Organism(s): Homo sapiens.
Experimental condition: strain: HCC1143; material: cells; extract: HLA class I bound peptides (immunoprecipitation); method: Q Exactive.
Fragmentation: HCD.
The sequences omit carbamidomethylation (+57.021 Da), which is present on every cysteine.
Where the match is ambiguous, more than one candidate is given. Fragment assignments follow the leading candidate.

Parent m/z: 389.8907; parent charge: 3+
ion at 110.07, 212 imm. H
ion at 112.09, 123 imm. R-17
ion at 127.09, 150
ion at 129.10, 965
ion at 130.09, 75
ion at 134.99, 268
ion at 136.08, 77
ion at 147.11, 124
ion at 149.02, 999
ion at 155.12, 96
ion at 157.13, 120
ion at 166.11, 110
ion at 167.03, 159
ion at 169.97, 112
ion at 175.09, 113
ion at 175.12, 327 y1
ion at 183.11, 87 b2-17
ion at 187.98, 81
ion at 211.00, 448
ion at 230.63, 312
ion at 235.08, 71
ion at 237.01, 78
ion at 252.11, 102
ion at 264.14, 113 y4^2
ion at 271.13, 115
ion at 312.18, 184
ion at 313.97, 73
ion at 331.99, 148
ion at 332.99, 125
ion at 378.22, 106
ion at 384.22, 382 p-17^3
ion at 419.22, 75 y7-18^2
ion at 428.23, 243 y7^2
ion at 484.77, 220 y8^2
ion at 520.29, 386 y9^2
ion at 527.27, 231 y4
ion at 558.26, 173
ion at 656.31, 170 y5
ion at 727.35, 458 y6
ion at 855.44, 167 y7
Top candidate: KALKAEHTNR (almost certain, 99%)
Modifications: none
Error: -1.5 ppm
Intensity explained: 37%
Protein's organism: Homo sapiens